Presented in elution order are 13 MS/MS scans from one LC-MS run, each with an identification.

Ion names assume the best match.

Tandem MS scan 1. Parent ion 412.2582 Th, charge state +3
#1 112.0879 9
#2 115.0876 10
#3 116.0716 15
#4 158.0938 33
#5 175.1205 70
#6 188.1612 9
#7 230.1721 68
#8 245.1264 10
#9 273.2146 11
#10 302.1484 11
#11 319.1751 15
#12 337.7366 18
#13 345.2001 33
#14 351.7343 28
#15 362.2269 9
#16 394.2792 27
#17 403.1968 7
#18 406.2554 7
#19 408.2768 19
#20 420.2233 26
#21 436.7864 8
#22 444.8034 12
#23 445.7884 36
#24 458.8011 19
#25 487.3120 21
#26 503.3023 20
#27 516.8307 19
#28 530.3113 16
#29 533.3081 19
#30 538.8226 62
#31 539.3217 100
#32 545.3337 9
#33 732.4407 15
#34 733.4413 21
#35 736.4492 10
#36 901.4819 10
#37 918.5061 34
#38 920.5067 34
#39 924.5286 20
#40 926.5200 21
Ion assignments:
175.1205  y1 +R
319.1751  y3 +GS
420.2233  y4 +T
533.3081  y5 +L
445.7884  y6²⁺ +K(+229.16)
345.2001  b1 +(+229.16)-D
351.7343  b2²⁺ +K(+229.16)
408.2768  b3²⁺ +L
458.8011  b4²⁺ +T
487.3120  b5²⁺ +G
158.0938  y1-NH3
245.1264  y2-NH3
302.1484  y3-NH3
403.1968  y4-NH3
436.7864  y6-H2O²⁺
406.2554  p-H2O³⁺
112.0879  immonium R-NH3
230.1721  tag ion
Interpretation: (+229.16)-DK(+229.16)LTGSR
Chance of being right: 99%
PTMs: a TMT 6/10/11-plex tag on the N-terminus and a TMT 6/10/11-plex tag on K2 | Theoretical neutral mass: 1233.7447 Da | Intensity explained: 47% | Organism: Desulfitobacterium hafniense

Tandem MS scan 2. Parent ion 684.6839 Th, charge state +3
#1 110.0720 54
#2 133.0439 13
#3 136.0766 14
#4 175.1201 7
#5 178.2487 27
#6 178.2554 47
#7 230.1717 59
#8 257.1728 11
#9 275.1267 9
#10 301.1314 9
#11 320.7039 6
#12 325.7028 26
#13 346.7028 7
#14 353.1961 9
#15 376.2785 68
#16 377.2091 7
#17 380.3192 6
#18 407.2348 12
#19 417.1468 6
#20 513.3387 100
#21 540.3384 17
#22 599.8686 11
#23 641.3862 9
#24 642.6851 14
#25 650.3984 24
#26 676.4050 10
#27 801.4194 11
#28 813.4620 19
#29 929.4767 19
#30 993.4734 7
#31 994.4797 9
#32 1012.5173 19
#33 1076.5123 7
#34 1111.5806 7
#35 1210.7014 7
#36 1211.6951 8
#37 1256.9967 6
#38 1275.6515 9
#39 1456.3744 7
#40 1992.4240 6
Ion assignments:
376.2785  y1 +K(+229.16)
513.3387  y2 +H
257.1728  y2²⁺
650.3984  y3 +H
325.7028  y3²⁺
813.4620  y4 +Y
407.2348  y4²⁺
377.2091  b1 +(+229.16)-M(+15.99)
993.4734  b6
540.3384  b3-CH4SO
641.3862  b4-CH4SO
801.4194  b5-CH4SO
929.4767  b6-CH4SO
1076.5123  b7-CH4SO
275.1267  HH internal
301.1314  YH internal
110.0720  immonium H
133.0439  immonium C(cam)
136.0766  immonium Y
230.1717  tag ion
994.4797  b6 M+1
Interpretation: (+229.16)-M(+15.99)LNTC(+57.02)QM(+15.99)VYHHK(+229.16)
Chance of being right: 99%
PTMs: a TMT 6/10/11-plex tag on the N-terminus, oxidation on M1, carbamidomethylation on C5, oxidation on M7 and a TMT 6/10/11-plex tag on K12 | Theoretical neutral mass: 2051.0157 Da | Intensity explained: 69% | Organism: Desulfitobacterium hafniense

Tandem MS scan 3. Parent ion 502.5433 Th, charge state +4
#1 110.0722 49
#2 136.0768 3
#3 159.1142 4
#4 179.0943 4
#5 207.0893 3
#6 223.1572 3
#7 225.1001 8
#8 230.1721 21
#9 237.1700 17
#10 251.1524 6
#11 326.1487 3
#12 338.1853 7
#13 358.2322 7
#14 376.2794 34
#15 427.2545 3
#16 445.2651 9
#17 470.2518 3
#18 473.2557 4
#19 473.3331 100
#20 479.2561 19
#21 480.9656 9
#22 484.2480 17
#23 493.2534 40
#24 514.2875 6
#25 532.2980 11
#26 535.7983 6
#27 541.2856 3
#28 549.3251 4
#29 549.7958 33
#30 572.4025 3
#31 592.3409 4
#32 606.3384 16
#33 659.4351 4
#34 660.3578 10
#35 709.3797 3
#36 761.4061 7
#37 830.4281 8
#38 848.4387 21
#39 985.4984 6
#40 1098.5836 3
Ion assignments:
376.2794  y1 +K(+229.16)
473.3331  y2 +P
237.1700  y2²⁺
572.4025  y3 +V
659.4351  y4 +S
358.2322  b1 +(+229.16)-Q
445.2651  b2 +S
532.2980  b3 +S
660.3578  b4 +Q
761.4061  b5 +T
848.4387  b6 +S
985.4984  b7 +H
493.2534  b7²⁺
1098.5836  b8 +L
549.7958  b8²⁺
606.3384  b9²⁺ +I
479.2561  b11³⁺ +HS
427.2545  b2-H2O
514.2875  b3-H2O
830.4281  b6-H2O
484.2480  b7-H2O²⁺
541.2856  b8-NH3²⁺
709.3797  b11-H2O²⁺
207.0893  SH-H2O internal
223.1572  HL-CO internal
225.1001  SH internal
251.1524  HL internal
326.1487  TSH internal
338.1853  SHL internal
110.0722  immonium H
230.1721  tag ion
Interpretation: (+229.16)-QSSQTSHLIHSVPK(+229.16)
Chance of being right: 99%
PTMs: a TMT 6/10/11-plex tag on the N-terminus and a TMT 6/10/11-plex tag on K14 | Theoretical neutral mass: 2006.1315 Da | Intensity explained: 92% | Organism: Desulfitobacterium hafniense

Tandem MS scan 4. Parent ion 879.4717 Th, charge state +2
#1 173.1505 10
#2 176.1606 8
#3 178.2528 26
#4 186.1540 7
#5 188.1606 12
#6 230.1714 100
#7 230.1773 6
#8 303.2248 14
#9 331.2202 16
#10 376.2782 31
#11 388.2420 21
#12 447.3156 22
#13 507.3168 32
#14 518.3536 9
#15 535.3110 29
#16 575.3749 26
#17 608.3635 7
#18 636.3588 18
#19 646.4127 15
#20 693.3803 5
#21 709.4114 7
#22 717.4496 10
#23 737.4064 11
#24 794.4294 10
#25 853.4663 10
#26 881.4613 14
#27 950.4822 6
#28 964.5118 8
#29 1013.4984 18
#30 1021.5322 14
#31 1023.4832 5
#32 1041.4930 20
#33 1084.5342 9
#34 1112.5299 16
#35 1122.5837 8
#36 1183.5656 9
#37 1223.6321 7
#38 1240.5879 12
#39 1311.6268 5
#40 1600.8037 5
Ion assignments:
376.2782  y1 +K(+229.16)
447.3156  y2 +A
518.3536  y3 +A
575.3749  y4 +G
646.4127  y5 +A
717.4496  y6 +A
964.5118  y8 +SC(+57.02)
1021.5322  y9 +G
1122.5837  y10 +T
1223.6321  y11 +T
331.2202  b1 +(+229.16)-T
388.2420  b2 +G
535.3110  b3 +F
636.3588  b4 +T
737.4064  b5 +T
794.4294  b6 +G
881.4613  b7 +S
1041.4930  b8 +C(+57.02)
1112.5299  b9 +A
1183.5656  b10 +A
1240.5879  b11 +G
1311.6268  b12 +A
1023.4832  b8-H2O
303.2248  a1
507.3168  a3
608.3635  a4
709.4114  a5
853.4663  a7
1013.4984  a8
1084.5342  a9
230.1714  tag ion
Interpretation: (+229.16)-TGFTTGSC(+57.02)AAGAAK(+229.16)
Chance of being right: 99%
PTMs: a TMT 6/10/11-plex tag on the N-terminus, carbamidomethylation on C8 and a TMT 6/10/11-plex tag on K14 | Theoretical neutral mass: 1756.9184 Da | Intensity explained: 86% | Organism: Desulfitobacterium hafniense

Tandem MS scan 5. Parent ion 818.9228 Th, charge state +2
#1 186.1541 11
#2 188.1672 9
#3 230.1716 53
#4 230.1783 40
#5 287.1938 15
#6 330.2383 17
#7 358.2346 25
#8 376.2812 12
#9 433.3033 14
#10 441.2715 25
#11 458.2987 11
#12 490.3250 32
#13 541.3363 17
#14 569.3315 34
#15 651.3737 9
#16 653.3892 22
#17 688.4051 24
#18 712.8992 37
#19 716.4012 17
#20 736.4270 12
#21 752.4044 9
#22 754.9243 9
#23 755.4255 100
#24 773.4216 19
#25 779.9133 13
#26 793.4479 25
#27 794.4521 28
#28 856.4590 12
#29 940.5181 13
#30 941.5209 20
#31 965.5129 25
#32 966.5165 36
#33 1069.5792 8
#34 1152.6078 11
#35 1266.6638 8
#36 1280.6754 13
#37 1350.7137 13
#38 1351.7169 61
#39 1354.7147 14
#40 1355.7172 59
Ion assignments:
376.2812  y1 +K(+229.16)
433.3033  y2 +G
490.3250  y3 +G
653.3892  y4 +Y
287.1938  b1 +(+229.16)-G
358.2346  b2 +A
736.4270  y5-CH4SO
793.4479  y6-CH4SO
940.5181  y7-CH4SO
441.2715  b3-CH4SO
569.3315  b4-CH4SO
716.4012  b5-CH4SO
773.4216  b6-CH4SO
330.2383  a2
230.1716  tag ion
Interpretation: (+229.16)-GAM(+15.99)QFGM(+15.99)YGGK(+229.16)
Chance of being right: 90%
PTMs: a TMT 6/10/11-plex tag on the N-terminus, oxidation on M3, oxidation on M7 and a TMT 6/10/11-plex tag on K11 | Theoretical neutral mass: 1635.8155 Da | Intensity explained: 36% | Organism: Desulfitobacterium hafniense

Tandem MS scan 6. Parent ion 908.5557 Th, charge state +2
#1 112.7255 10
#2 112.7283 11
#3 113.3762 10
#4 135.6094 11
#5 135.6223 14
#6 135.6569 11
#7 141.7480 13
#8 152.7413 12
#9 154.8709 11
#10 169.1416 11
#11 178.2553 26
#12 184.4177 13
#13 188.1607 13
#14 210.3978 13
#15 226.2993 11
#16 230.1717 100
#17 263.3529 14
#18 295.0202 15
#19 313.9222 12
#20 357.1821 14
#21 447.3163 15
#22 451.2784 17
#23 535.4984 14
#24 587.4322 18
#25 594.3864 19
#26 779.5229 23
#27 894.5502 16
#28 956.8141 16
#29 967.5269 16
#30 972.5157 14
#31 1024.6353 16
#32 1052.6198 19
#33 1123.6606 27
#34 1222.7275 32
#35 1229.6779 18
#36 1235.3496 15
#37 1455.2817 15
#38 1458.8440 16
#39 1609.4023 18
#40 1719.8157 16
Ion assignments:
447.3163  y2 +AK(+229.16)
594.3864  y3 +F
1229.6779  y10
587.4322  b1 +(+229.16)-K(+229.16)
894.5502  b4 +GYS
1052.6198  b6 +GT
1123.6606  b7 +A
1222.7275  b8 +V
779.5229  a3
230.1717  tag ion
Interpretation: (+229.16)-K(+229.16)GYSGTAVFAK(+229.16)
Chance of being right: 99%
PTMs: a TMT 6/10/11-plex tag on the N-terminus, a TMT 6/10/11-plex tag on K1 and a TMT 6/10/11-plex tag on K11 | Theoretical neutral mass: 1815.0863 Da | Intensity explained: 41% | Organism: Desulfitobacterium hafniense

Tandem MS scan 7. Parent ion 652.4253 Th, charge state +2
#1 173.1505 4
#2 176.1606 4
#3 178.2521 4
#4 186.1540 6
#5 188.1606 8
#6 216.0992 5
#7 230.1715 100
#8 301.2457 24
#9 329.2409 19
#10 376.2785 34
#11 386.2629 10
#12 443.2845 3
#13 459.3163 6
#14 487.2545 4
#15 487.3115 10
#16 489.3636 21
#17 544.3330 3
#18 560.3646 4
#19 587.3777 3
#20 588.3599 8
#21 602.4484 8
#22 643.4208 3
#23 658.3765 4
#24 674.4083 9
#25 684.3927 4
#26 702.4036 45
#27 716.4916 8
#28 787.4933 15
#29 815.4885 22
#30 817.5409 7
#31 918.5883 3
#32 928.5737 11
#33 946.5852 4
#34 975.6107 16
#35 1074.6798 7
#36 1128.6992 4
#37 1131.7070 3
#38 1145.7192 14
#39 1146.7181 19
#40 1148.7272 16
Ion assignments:
376.2785  y1 +K(+229.16)
489.3636  y2 +I
602.4484  y3 +I
716.4916  y4 +N
817.5409  y5 +T
918.5883  y6 +T
975.6107  y7 +G
329.2409  b1 +(+229.16)-V
386.2629  b2 +G
487.3115  b3 +T
588.3599  b4 +T
702.4036  b5 +N
815.4885  b6 +I
928.5737  b7 +I
684.3927  b5-H2O
301.2457  a1
459.3163  a3
560.3646  a4
674.4083  a5
787.4933  a6
643.4208  p-H2O²⁺
216.0992  TN internal
230.1715  tag ion
Interpretation: (+229.16)-VGTTNIIK(+229.16)
Chance of being right: 99%
PTMs: a TMT 6/10/11-plex tag on the N-terminus and a TMT 6/10/11-plex tag on K8 | Theoretical neutral mass: 1302.8277 Da | Intensity explained: 78% | Organism: Desulfitobacterium hafniense

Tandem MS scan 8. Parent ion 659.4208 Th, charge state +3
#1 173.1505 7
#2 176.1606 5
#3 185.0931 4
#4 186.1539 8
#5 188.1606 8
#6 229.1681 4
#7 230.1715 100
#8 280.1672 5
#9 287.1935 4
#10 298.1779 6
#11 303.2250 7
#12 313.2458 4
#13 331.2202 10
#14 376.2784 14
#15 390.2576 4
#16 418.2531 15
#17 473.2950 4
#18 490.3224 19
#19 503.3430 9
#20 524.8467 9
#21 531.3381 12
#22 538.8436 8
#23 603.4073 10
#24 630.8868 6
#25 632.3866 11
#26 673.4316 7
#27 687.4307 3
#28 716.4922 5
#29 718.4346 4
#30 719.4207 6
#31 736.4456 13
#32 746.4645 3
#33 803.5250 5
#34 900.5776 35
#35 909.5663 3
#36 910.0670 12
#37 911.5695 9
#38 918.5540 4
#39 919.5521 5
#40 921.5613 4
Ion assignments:
376.2784  y1 +K(+229.16)
490.3224  y2 +N
603.4073  y3 +I
716.4922  y4 +L
803.5250  y5 +S
900.5776  y6 +P
331.2202  b1 +(+229.16)-T
418.2531  b2 +S
531.3381  b3 +L
632.3866  b4 +T
719.4207  b5 +S
538.8436  b6²⁺ +K(+229.16)
630.8868  b8²⁺ +PS
687.4307  b9²⁺ +L
473.2950  y2-NH3
303.2250  a1
390.2576  a2
503.3430  a3
185.0931  PS internal
280.1672  PSL-H2O internal
298.1779  PSL internal
230.1715  tag ion
Interpretation: (+229.16)-TSLTSK(+229.16)PSLINK(+229.16)
Chance of being right: 99%
PTMs: a TMT 6/10/11-plex tag on the N-terminus, a TMT 6/10/11-plex tag on K6 and a TMT 6/10/11-plex tag on K12 | Theoretical neutral mass: 1975.2286 Da | Intensity explained: 73% | Organism: Desulfitobacterium hafniense

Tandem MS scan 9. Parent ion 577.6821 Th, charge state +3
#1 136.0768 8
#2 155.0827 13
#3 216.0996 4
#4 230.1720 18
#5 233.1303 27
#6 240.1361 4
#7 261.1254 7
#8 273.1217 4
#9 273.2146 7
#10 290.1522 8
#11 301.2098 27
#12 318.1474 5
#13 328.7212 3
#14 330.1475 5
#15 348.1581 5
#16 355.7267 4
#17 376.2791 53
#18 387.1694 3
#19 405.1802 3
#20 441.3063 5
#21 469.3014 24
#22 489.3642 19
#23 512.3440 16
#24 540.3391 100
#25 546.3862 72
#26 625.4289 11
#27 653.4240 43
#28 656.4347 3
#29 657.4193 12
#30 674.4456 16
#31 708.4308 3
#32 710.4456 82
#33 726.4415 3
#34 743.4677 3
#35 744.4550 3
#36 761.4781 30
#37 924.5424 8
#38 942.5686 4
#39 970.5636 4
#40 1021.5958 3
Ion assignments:
376.2791  y1 +K(+229.16)
489.3642  y2 +I
546.3862  y3 +G
674.4456  y4 +Q
761.4781  y5 +S
924.5424  y6 +Y
1021.5958  y7 +P
301.2098  b1 +(+229.16)-A
469.3014  b3 +PA
540.3391  b4 +A
653.4240  b5 +I
710.4456  b6 +G
970.5636  b8 +PY
656.4347  y4-H2O
657.4193  y4-NH3
743.4677  y5-H2O
744.4550  y5-NH3
273.2146  a1
441.3063  a3
512.3440  a4
625.4289  a5
942.5686  a8
155.0827  GP internal
216.0996  SQ internal
233.1303  PY-CO internal
240.1361  PAA internal
261.1254  PY internal
273.1217  SQG internal
318.1474  GPY internal
330.1475  PYS-H2O internal
348.1581  PYS internal
405.1802  GPYS internal
136.0768  immonium Y
230.1720  tag ion
Interpretation: (+229.16)-APAAIGPYSQGIK(+229.16)
Chance of being right: 99%
PTMs: a TMT 6/10/11-plex tag on the N-terminus and a TMT 6/10/11-plex tag on K13 | Theoretical neutral mass: 1730.0133 Da | Intensity explained: 96% | Organism: Desulfitobacterium hafniense

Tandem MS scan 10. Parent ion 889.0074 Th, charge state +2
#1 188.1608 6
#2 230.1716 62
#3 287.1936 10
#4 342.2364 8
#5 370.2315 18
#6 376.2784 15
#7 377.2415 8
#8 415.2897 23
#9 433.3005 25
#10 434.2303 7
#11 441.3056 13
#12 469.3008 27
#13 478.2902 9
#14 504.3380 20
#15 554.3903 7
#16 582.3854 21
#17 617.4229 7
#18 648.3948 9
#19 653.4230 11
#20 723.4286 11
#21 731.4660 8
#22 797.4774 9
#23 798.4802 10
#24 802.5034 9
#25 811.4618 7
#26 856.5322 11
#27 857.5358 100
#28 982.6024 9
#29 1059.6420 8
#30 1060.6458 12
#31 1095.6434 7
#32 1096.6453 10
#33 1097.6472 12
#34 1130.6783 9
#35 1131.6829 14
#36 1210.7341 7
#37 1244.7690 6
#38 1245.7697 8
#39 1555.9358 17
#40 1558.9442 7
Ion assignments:
376.2784  y1 +K(+229.16)
723.4286  y4 +PSY
377.2415  b1 +(+229.16)-F
478.2902  b2 +T
648.3948  b4 +IG
811.4618  b5 +Y
230.1716  tag ion
Interpretation: (+229.16)-FTIGYVGSPSYK(+229.16)
Chance of being right: 90%
PTMs: a TMT 6/10/11-plex tag on the N-terminus and a TMT 6/10/11-plex tag on K12 | Theoretical neutral mass: 1775.9864 Da | Intensity explained: 20% | Organism: Desulfitobacterium hafniense
Probably co-isolated: (+229.16)-GM(+15.99)VIAGSLANLAGK(+229.16)/2 at m/z 888.53, with y2 433.3005, b2 434.2303, y3 504.3380, y4 617.4229, y5 731.4660, y6 802.5034, y9 1059.6420, y10 1130.6783

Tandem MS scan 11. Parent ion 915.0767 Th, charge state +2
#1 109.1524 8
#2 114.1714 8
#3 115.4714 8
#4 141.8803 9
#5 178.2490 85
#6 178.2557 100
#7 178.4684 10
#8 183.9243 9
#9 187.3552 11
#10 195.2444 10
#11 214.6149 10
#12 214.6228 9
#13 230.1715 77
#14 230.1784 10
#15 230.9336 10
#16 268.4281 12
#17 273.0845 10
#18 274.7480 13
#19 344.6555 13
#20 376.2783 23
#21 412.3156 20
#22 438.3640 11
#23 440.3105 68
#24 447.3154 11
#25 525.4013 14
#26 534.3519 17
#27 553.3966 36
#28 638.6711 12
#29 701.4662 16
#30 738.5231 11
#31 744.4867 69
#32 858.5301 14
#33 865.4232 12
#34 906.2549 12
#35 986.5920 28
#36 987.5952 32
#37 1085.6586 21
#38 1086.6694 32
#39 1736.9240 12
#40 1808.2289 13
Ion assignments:
376.2783  y1 +K(+229.16)
447.3154  y2 +A
534.3519  y3 +S
744.4867  y5 +PL
440.3105  b2 +(+229.16)-PL
553.3966  b3 +L
858.5301  b6 +FGT
986.5920  b8 +AG
1085.6586  b9 +V
412.3156  a2
525.4013  a3
230.1715  tag ion
987.5952  b8 M+1
Interpretation: (+229.16)-PLLFGTAGVPLSAK(+229.16)
Chance of being right: 99%
PTMs: a TMT 6/10/11-plex tag on the N-terminus and a TMT 6/10/11-plex tag on K14 | Theoretical neutral mass: 1828.1228 Da | Intensity explained: 47% | Organism: Desulfitobacterium hafniense

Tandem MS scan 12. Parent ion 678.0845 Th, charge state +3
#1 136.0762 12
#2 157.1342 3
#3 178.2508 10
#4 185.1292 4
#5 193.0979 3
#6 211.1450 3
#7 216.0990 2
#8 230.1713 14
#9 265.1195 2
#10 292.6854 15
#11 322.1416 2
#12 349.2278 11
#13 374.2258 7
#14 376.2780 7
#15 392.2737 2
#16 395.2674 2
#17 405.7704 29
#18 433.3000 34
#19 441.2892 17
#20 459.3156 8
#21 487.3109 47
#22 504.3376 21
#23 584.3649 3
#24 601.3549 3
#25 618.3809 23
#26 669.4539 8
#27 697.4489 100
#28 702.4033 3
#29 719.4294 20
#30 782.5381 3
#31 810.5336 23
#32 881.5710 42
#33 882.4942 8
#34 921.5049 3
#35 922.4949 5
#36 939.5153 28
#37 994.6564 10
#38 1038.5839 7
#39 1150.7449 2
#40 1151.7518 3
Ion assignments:
376.2780  y1 +K(+229.16)
433.3000  y2 +G
504.3376  y3 +A
618.3809  y4 +N
719.4294  y5 +T
882.4942  y6 +Y
939.5153  y7 +G
1038.5839  y8 +V
374.2258  b2 +(+229.16)-SG
487.3109  b3 +I
584.3649  b4 +P
697.4489  b5 +L
810.5336  b6 +I
881.5710  b7 +A
994.6564  b8 +L
1150.7449  b10 +VG
601.3549  y4-NH3
702.4033  y5-NH3
921.5049  y7-H2O
922.4949  y7-NH3
459.3156  a3
669.4539  a5
782.5381  a6
157.1342  IA-CO internal
185.1292  IA internal
211.1450  IP internal
216.0990  TN internal
265.1195  YT internal
322.1416  GYT internal
395.2674  PLIA internal
136.0762  immonium Y
230.1713  tag ion
1151.7518  b10 M+1
Interpretation: (+229.16)-SGIPLIALVGYTNAGK(+229.16)
Chance of being right: 99%
PTMs: a TMT 6/10/11-plex tag on the N-terminus and a TMT 6/10/11-plex tag on K16 | Theoretical neutral mass: 2031.2134 Da | Intensity explained: 84% | Organism: Desulfitobacterium hafniense

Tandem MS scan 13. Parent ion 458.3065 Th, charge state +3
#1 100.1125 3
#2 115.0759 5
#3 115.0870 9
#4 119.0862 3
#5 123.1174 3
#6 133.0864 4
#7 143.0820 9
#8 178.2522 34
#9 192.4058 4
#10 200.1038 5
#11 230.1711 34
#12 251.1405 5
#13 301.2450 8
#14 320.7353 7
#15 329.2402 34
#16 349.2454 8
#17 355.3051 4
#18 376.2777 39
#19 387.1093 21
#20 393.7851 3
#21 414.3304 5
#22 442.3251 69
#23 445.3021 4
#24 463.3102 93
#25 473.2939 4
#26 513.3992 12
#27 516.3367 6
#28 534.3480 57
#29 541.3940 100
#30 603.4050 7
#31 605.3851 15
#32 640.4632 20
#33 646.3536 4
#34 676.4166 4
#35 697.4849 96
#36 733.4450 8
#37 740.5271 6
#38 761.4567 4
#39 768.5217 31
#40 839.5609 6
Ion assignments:
376.2777  y1 +K(+229.16)
463.3102  y2 +S
534.3480  y3 +A
605.3851  y4 +A
676.4166  y5 +A
733.4450  y6 +G
329.2402  b1 +(+229.16)-V
442.3251  b2 +I
541.3940  b3 +V
640.4632  b4 +V
697.4849  b5 +G
768.5217  b6 +A
839.5609  b7 +A
445.3021  y2-H2O
516.3367  y3-H2O
301.2450  a1
414.3304  a2
513.3992  a3
740.5271  a6
115.0870  AA-CO internal
143.0820  AA internal
200.1038  GAA internal
230.1711  tag ion
Interpretation: (+229.16)-VIVVGAAASK(+229.16)
Chance of being right: 99%
PTMs: a TMT 6/10/11-plex tag on the N-terminus and a TMT 6/10/11-plex tag on K10 | Theoretical neutral mass: 1371.8855 Da | Intensity explained: 84% | Organism: Desulfitobacterium hafniense

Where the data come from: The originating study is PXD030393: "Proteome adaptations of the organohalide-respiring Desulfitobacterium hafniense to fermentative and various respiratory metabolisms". This one is from Desulfitobacterium hafniense DCB-2. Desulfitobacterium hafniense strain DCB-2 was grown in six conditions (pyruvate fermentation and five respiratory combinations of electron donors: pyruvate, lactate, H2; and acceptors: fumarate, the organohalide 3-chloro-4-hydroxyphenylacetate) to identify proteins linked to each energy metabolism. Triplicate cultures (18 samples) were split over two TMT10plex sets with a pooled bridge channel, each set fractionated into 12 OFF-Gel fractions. Enzyme used for proteolysis: trypsin. Data were collected with HCD fragmentation on Orbitrap Fusion Lumos.